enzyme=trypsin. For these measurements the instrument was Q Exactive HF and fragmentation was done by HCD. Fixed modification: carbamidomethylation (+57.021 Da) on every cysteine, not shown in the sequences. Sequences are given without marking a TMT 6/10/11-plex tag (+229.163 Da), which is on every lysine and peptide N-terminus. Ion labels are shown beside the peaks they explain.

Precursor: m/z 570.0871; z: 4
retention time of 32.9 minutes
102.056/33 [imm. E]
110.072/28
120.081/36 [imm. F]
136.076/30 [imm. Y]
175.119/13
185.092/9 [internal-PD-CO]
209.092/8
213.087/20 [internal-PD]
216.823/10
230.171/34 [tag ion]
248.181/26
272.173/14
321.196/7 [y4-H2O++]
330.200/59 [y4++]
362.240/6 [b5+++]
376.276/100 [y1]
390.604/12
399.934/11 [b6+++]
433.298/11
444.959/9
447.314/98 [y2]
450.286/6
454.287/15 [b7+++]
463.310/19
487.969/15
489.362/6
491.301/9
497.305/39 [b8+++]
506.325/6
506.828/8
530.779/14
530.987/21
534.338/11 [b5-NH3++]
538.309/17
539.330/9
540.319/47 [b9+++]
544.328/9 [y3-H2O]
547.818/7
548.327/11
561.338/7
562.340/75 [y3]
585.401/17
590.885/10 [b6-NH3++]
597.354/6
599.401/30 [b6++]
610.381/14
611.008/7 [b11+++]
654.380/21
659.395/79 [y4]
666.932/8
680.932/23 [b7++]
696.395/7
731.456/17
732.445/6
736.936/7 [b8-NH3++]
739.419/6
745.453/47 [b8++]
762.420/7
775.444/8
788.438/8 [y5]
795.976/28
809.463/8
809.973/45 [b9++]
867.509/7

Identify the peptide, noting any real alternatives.
1. RKPFPLYEEPDAK 99%

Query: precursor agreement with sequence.
The theoretical value, m/z 570.0857, yields a relative error of +2.4 ppm.